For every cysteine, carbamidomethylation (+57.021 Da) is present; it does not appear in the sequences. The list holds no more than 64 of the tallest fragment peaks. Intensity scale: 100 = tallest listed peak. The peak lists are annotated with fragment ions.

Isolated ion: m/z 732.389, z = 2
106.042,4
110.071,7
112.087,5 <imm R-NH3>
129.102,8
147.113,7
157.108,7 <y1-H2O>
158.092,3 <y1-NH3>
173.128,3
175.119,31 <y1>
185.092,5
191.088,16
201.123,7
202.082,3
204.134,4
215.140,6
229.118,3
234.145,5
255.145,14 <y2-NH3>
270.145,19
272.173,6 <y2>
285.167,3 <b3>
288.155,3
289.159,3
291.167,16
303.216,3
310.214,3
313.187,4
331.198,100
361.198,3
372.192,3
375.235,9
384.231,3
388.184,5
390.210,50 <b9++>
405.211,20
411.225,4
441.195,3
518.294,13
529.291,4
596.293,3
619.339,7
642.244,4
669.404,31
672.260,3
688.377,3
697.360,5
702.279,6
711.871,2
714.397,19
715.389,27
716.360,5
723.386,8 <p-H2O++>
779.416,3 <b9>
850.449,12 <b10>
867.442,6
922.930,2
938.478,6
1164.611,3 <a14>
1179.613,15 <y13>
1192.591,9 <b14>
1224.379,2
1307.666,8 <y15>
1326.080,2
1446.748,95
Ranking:
#1 RGAPPAASAAPSSAPR (confidence 0.90)
Modified residues: none
Elemental formula: C61H102N22O20
Calculated mass: 1462.7641 Da
Intensity explained: 25%
Protein: Class I SAM-dependent methyltransferase (SRIMR7_25315, A0ABY3Z659)
Measured neutral mass: 1462.763 Da
Residues whose order the peaks leave open: G2-A3, P4-A9, P11-A14

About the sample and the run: This sample is of Streptomyces rimosus subsp. rimosus origin. Experimental condition: material: cells. Peptides were generated by digestion with trypsin. Source instrument: Q Exactive HF. Fragments with a clear isotope pattern were recalculated as singly charged ions.